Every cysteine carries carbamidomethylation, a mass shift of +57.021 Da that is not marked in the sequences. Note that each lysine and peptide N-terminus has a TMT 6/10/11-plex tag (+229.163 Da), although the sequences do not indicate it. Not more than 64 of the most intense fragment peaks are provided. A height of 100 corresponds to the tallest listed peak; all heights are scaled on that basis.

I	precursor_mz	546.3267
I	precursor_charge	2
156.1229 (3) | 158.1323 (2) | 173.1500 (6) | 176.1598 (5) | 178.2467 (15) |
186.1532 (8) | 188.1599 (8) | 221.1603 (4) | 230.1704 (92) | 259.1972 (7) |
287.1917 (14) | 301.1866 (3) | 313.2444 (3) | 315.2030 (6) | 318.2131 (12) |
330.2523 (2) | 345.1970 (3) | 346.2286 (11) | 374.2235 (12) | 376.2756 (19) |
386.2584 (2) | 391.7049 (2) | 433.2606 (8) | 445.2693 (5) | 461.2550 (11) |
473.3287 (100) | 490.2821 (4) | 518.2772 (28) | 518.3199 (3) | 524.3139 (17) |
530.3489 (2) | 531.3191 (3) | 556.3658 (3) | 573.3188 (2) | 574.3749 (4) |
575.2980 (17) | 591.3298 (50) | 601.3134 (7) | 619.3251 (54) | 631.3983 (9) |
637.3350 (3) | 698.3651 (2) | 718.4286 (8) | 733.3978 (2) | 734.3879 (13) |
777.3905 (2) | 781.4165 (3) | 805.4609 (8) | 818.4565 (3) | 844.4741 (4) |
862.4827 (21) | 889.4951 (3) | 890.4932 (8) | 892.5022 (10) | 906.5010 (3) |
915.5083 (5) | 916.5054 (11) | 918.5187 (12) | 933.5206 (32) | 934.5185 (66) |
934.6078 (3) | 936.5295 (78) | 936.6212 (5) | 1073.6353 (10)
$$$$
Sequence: GSSGTPK 0.99
Precursor error: +0.0 ppm
Share of listed intensity explained: 51%
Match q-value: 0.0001
Organism: Homo sapiens
Assigned peaks: 376.2756 y1, 473.3287 y2, 574.3749 y3, 631.3983 y4, 718.4286 y5, 805.4609 y6, 287.1917 b1, 374.2235 b2, 461.2550 b3, 518.2772 b4, 619.3251 b5, 556.3658 y3-H2O, 601.3134 b5-H2O, 698.3651 b6-H2O, 259.1972 a1, 346.2286 a2, 433.2606 a3, 490.2821 a4, 591.3298 a5, 230.1704 intact tag

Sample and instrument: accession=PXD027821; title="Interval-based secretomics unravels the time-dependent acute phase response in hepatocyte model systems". Organism(s): Homo sapiens. The sample: material: secretome (cell culture supernatant). Digestion: trypsin. Mass spectrometer: Q Exactive.